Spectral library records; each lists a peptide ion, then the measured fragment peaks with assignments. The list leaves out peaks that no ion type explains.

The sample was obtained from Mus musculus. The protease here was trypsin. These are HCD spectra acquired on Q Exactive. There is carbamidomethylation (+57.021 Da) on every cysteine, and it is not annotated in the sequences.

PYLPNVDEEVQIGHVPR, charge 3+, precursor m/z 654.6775
peak 136.076 / 739 <immonium Y>
peak 175.119 / 52 <y1>
peak 212.104 / 267 <int(PN)>
peak 233.129 / 844 <a2>
peak 261.124 / 1000 <b2>
peak 272.172 / 355 <y2>
peak 311.172 / 142 <int(PNV)>
peak 371.241 / 128 <y3>
peak 374.208 / 204 <b3>
peak 426.199 / 118 <int(PNVD)>
peak 508.300 / 97 <y4>
peak 565.323 / 381 <y5>
peak 678.406 / 224 <y6>
peak 794.914 / 161 <y14^2>
peak 795.413 / 183 <y14^2 M+1>
peak 806.467 / 247 <y7>
peak 905.536 / 129 <y8>
peak 1034.575 / 72 <y9>
peak 1163.624 / 72 <y10>
peak 1278.648 / 169 <y11>
peak 1377.721 / 81 <y12>
Confidence in the match: 99%

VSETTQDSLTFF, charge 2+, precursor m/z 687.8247
peak 159.113 / 144 <a2>
peak 166.086 / 1000 <y1>
peak 169.097 / 76 <b2-18>
peak 187.107 / 185 <b2>
peak 199.071 / 78 <int(SE-18)>
peak 217.081 / 102 <int(SE)>
peak 221.128 / 738 <int(TF-28)>
peak 230.113 / 87 <int(TQ)>
peak 244.092 / 132 <int(QD)>
peak 249.123 / 416 <int(TF)>
peak 298.139 / 235 <b3-18>
peak 300.120 / 105 <int(SET-18)>
peak 313.154 / 906 <y2>
peak 316.150 / 72 <b3>
peak 318.129 / 124 <int(SET)>
peak 345.139 / 116 <int(TQD)>
peak 399.187 / 227 <b4-18>
peak 417.196 / 149 <b4>
peak 446.186 / 137 <int(TTQD)>
peak 500.236 / 173 <b5-18>
peak 628.293 / 152 <b6-18>
peak 646.305 / 125 <b6>
peak 761.327 / 134 <b7>
peak 830.349 / 156 <b8-18>
peak 848.365 / 83 <b8>
peak 1044.480 / 128 <b10-18>
Confidence in the match: 99%

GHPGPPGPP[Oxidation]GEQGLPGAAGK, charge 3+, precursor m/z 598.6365
peak 147.113 / 49 <y1>
peak 155.082 / 103 <int(PG)>
peak 167.093 / 68 <a2>
peak 195.089 / 171 <b2>
peak 204.134 / 96 <y2>
peak 226.119 / 56 <int(PGA)>
peak 250.645 / 128 <y6^2>
peak 252.134 / 60 <int(PGP)>
peak 275.171 / 111 <y3>
peak 297.156 / 109 <int(PGAA)>
peak 300.120 / 38 <int(P[Oxidation]GE)>
peak 300.649 / 69 <b7^2>
peak 309.157 / 64 <int(GPPG)>
peak 349.174 / 106 <b8^2>
peak 397.173 / 45 <int(PP[Oxidation]GE)>
peak 403.232 / 61 <y5>
peak 406.208 / 276 <int(PGPPG)>
peak 422.205 / 45 <int(PGPP[Oxidation]G)>
peak 500.284 / 1000 <y6>
peak 525.233 / 39 <int(PP[Oxidation]GEQ)>
peak 591.274 / 44 <b13^2>
peak 600.291 / 527 <b7>
peak 613.367 / 50 <y7>
peak 670.390 / 267 <y8>
peak 723.376 / 41 <y16^2>
peak 781.423 / 111 <y9-17>
peak 798.454 / 65 <y9>
peak 867.416 / 49 <b10>
peak 984.509 / 48 <y11>
peak 996.457 / 86 <b11>
peak 1080.529 / 49 <y12-17>
peak 1097.559 / 185 <y12>
peak 1181.537 / 65 <b13>
Confidence in the match: 90%